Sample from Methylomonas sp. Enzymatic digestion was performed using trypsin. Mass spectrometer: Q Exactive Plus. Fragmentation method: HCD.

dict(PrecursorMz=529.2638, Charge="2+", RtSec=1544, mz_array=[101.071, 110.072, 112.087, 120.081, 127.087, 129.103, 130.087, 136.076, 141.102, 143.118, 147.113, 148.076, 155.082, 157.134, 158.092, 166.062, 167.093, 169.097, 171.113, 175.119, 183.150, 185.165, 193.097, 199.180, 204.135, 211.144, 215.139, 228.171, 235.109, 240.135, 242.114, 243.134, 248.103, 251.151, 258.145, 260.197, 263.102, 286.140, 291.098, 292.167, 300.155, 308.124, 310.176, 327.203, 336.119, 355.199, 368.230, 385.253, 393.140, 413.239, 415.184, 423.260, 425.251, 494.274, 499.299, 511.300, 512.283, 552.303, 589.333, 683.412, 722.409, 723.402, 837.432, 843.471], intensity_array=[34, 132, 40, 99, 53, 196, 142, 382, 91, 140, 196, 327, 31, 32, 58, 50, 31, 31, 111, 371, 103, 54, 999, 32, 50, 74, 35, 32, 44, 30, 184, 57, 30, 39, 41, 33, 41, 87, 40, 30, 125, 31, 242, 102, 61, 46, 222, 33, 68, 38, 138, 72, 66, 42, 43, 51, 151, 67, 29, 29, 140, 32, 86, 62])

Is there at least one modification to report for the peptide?
Yes. To be listed: carbamidomethylation on the N-terminus.

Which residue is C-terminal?
K = lysine.

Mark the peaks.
{"129.103": "y1-H2O", "130.087": "y1-NH3", "136.076": "imm(Y)", "147.113": "y1", "193.097": "a1", "286.140": "internal DGI", "292.167": "y2-H2O", "300.155": "internal GIE", "308.124": "a2", "310.176": "y2", "336.119": "b2", "393.140": "b3", "413.239": "internal GIEI", "415.184": "internal DGIE", "423.260": "y3", "552.303": "y4", "722.409": "y6", "837.432": "y7"}

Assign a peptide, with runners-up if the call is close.
* [+57.0215]-YDGIEIYK, 90%

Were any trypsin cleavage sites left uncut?
None.

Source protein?
TonB-dependent receptor (A1332_09020, A0A177MNU6, Methylomonas methanica), residues 146 to 153 (other genes whose proteins hold it: 3).

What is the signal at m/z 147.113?
The signal at m/z 147.113 is annotated y1: the last residue (K), charge 1+.

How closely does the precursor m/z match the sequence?
The calculated m/z equals 529.2637; accordingly, the error equals +0.3 ppm.